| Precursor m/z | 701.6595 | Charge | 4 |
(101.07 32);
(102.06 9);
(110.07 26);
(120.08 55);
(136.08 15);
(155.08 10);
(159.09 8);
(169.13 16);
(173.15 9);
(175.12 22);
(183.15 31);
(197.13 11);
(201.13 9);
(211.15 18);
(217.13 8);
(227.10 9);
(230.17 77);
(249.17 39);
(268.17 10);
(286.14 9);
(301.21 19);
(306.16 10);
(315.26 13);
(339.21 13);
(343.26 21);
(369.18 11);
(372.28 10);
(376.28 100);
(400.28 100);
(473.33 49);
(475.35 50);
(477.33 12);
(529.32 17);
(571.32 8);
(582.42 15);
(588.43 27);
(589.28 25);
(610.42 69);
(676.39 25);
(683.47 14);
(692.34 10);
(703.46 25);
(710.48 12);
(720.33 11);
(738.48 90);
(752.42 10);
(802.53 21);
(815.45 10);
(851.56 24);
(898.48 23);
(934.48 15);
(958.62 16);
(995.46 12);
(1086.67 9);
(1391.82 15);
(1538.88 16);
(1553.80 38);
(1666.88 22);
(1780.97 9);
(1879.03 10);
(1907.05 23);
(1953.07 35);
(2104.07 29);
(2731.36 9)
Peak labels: b2 (400.28) | y1 (376.28) | b5 (738.48) | tag ion (230.17) | b4 (610.42) | imm. F (120.08) | y2 (475.35) | y16 (1953.07) | imm. Q (101.07) | internal-PI-CO (183.15) | y3 (588.43) | imm. H (110.07) | y4 (703.46) | b6 (851.56) | y5 (802.53) | b1 (301.21) | internal-PI (211.15) | y7 (958.62) | internal-VP-CO (169.13) | a4 (582.42) | internal-PIQ (339.21) | a5 (710.48) | internal-VP (197.13) | a2 (372.28) | internal-PLG (268.17) | y8 (1086.67) | imm. E (102.06)
Interpretation: [+229.1629]-AVPIQIPLGAEDHFQGVVDLVK[+229.1629]
Chance of being right: 0.99
Lower-ranked matches: none
PTMs: a TMT 6/10/11-plex tag on the N-terminus and a TMT 6/10/11-plex tag on K22; Theoretical neutral mass: 2802.6049 Da; Mass error: +1.4 ppm; Explained intensity: 60%; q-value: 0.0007; From protein: Elongation factor G (fusA, Q0K4Z4); Organism: Cupriavidus necator; Observed mass: 2802.609 Da; Order not fixed by the main ion series: P3-I4, P7-F14, G16-V17

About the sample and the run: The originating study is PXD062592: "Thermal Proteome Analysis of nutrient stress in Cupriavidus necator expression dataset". Sample origin: Cupriavidus necator H16. The sample: strain: H16; material: cells. For digestion, trypsin was used. Source instrument: Q Exactive. The peak lists were processed by MaxQuant, which moves fragments of known charge to their 1+ m/z.